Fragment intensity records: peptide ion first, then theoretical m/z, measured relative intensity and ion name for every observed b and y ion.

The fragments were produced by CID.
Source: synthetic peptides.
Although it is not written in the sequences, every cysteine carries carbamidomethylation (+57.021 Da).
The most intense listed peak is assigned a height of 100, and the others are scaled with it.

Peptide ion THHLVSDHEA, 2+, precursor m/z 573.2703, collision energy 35
pic 239.114 / 52 "b(2)"; pic 356.156 / 6 "y(3)"; pic 376.173 / 17 "b(3)"; pic 395.696 / 3 "b(7)(2+)";
pic 454.217 / 19 "y(8)(2+)"; pic 464.225 / 17 "b(8)(2+)"; pic 471.183 / 3 "y(4)"; pic 489.257 / 8 "b(4)";
pic 522.747 / 14 "y(9)(2+)"; pic 528.747 / 100 "b(9)(2+)"; pic 558.215 / 30 "y(5)"; pic 588.325 / 11 "b(5)";
pic 657.284 / 25 "y(6)"; pic 675.357 / 3 "b(6)"; pic 770.368 / 31 "y(7)"; pic 790.384 / 11 "b(7)";
pic 907.427 / 100 "y(8)"; pic 927.443 / 10 "b(8)"

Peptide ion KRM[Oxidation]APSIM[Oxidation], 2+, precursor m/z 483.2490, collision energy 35
pic 166.053 / 33 "y(1)"; pic 279.137 / 11 "y(2)"; pic 400.726 / 100 "b(7)(2+)"; pic 419.202 / 22 "y(7)(2+)";
pic 463.222 / 33 "y(4)"; pic 503.276 / 22 "b(4)"; pic 687.361 / 6 "b(6)"; pic 800.445 / 56 "b(7)"

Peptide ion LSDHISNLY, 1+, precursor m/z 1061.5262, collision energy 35
pic 453.209 / 8 "b(4)"; pic 566.293 / 26 "b(5)"; pic 653.325 / 8 "b(6)"; pic 746.383 / 7 "y(6)";
pic 767.368 / 23 "b(7)"; pic 861.410 / 4 "y(7)"; pic 880.452 / 100 "b(8)"; pic 948.442 / 1 "y(8)"

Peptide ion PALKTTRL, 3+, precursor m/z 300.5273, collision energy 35
pic 169.097 / 22 "b(2)"; pic 205.642 / 11 "b(4)(2+)"; pic 245.653 / 33 "y(4)(2+)"; pic 256.166 / 50 "b(5)(2+)";
pic 282.181 / 33 "b(3)"; pic 288.203 / 83 "y(2)"; pic 309.700 / 11 "y(5)(2+)"; pic 366.242 / 28 "y(6)(2+)";
pic 384.740 / 11 "b(7)(2+)"; pic 389.251 / 50 "y(3)"; pic 401.761 / 100 "y(7)(2+)"; pic 410.276 / 44 "b(4)";
pic 490.298 / 22 "y(4)"

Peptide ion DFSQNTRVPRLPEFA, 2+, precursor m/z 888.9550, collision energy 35
pic 463.219 / 3 "y(4)"; pic 576.303 / 2 "y(5)"; pic 592.236 / 1 "b(5)"; pic 593.341 / 2 "y(10)(2+)";
pic 601.307 / 8 "b(10)(2+)"; pic 650.362 / 1 "y(11)(2+)"; pic 657.849 / 2 "b(11)(2+)"; pic 706.376 / 1 "b(12)(2+)";
pic 714.391 / 1 "y(12)(2+)"; pic 732.404 / 1 "y(6)"; pic 757.907 / 5 "y(13)(2+)"; pic 770.897 / 18 "b(13)(2+)";
pic 829.457 / 15 "y(7)"; pic 831.442 / 100 "y(14)(2+)"; pic 844.431 / 9 "b(14)(2+)"; pic 849.385 / 6 "b(7)";
pic 928.525 / 6 "y(8)"; pic 948.453 / 4 "b(8)"; pic 1185.674 / 1 "y(10)"

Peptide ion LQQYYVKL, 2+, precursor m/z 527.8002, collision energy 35
pic 242.150 / 22 "b(2)"; pic 260.197 / 24 "y(2)"; pic 261.668 / 5 "y(4)(2+)"; pic 343.200 / 5 "y(5)(2+)";
pic 359.265 / 7 "y(3)"; pic 370.208 / 12 "b(3)"; pic 407.229 / 2 "y(6)(2+)"; pic 462.253 / 100 "b(7)(2+)";
pic 471.258 / 59 "y(7)(2+)"; pic 522.329 / 7 "y(4)"; pic 685.392 / 15 "y(5)"; pic 696.335 / 10 "b(5)";
pic 795.404 / 37 "b(6)"; pic 813.451 / 49 "y(6)"; pic 923.499 / 12 "b(7)"; pic 941.509 / 2 "y(7)"

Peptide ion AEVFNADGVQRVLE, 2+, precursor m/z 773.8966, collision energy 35
pic 261.145 / 10 "y(2)"; pic 300.155 / 3 "b(3)"; pic 360.213 / 3 "y(3)"; pic 447.224 / 4 "b(4)";
pic 458.248 / 1 "y(8)(2+)"; pic 516.314 / 22 "y(4)"; pic 550.788 / 4 "y(10)(2+)"; pic 561.267 / 6 "b(5)";
pic 594.294 / 50 "b(11)(2+)"; pic 624.323 / 11 "y(11)(2+)"; pic 632.304 / 7 "b(6)"; pic 643.828 / 48 "b(12)(2+)";
pic 644.373 / 49 "y(5)"; pic 673.857 / 13 "y(12)(2+)"; pic 700.370 / 100 "b(13)(2+)"; pic 738.378 / 3 "y(13)(2+)";
pic 743.441 / 9 "y(6)"; pic 747.331 / 20 "b(7)"; pic 800.462 / 18 "y(7)"; pic 804.352 / 1 "b(8)";
pic 903.421 / 13 "b(9)"; pic 915.489 / 22 "y(8)"; pic 986.527 / 14 "y(9)"; pic 1031.479 / 10 "b(10)";
pic 1100.569 / 16 "y(10)"; pic 1187.580 / 13 "b(11)"; pic 1247.638 / 7 "y(11)"; pic 1286.649 / 38 "b(12)";
pic 1399.733 / 1 "b(13)"

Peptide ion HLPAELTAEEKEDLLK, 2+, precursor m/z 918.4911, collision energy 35
pic 373.281 / 2 "y(3)"; pic 488.308 / 2 "y(4)"; pic 548.283 / 2 "b(5)"; pic 617.350 / 2 "y(5)";
pic 661.367 / 4 "b(6)"; pic 732.354 / 1 "b(13)(2+)"; pic 744.893 / 2 "y(13)(2+)"; pic 745.445 / 4 "y(6)";
pic 762.414 / 3 "b(7)"; pic 788.896 / 3 "b(14)(2+)"; pic 793.420 / 100 "y(14)(2+)"; pic 833.452 / 4 "b(8)";
pic 845.438 / 10 "b(15)(2+)"; pic 849.962 / 17 "y(15)(2+)"; pic 874.488 / 5 "y(7)"; pic 962.494 / 4 "b(9)";
pic 1003.531 / 4 "y(8)"; pic 1074.568 / 6 "y(9)"; pic 1091.537 / 6 "b(10)"; pic 1175.615 / 9 "y(10)";
pic 1219.632 / 2 "b(11)"; pic 1288.699 / 6 "y(11)"; pic 1348.674 / 1 "b(12)"; pic 1417.742 / 2 "y(12)";
pic 1463.701 / 4 "b(13)"; pic 1488.779 / 1 "y(13)"; pic 1576.785 / 2 "b(14)"; pic 1585.832 / 73 "y(14)"

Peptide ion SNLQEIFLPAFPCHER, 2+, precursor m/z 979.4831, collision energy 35
pic 572.267 / 3 "b(5)"; pic 685.352 / 5 "b(6)"; pic 693.853 / 1 "y(11)(2+)"; pic 698.304 / 21 "y(5)";
pic 822.404 / 2 "y(13)(2+)"; pic 827.906 / 2 "b(14)(2+)"; pic 832.420 / 8 "b(7)"; pic 845.372 / 9 "y(6)";
pic 878.946 / 3 "y(14)(2+)"; pic 892.427 / 1 "b(15)(2+)"; pic 916.409 / 3 "y(7)"; pic 935.967 / 1 "y(15)(2+)";
pic 945.504 / 13 "b(8)"; pic 1013.462 / 100 "y(8)"; pic 1113.594 / 2 "b(10)"; pic 1126.546 / 21 "y(9)";
pic 1260.662 / 5 "b(11)"; pic 1273.615 / 23 "y(10)"; pic 1386.699 / 5 "y(11)"; pic 1515.741 / 3 "y(12)";
pic 1654.805 / 1 "b(14)"

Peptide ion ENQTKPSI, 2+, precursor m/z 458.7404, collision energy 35
pic 219.134 / 4 "y(2)"; pic 244.093 / 4 "b(2)"; pic 316.187 / 100 "y(3)"; pic 337.198 / 14 "y(6)(2+)";
pic 372.151 / 4 "b(3)"; pic 393.193 / 7 "b(7)(2+)"; pic 394.219 / 4 "y(7)(2+)"; pic 444.282 / 61 "y(4)";
pic 473.199 / 4 "b(4)"; pic 545.329 / 40 "y(5)"; pic 601.294 / 8 "b(5)"; pic 673.388 / 12 "y(6)";
pic 785.379 / 3 "b(7)"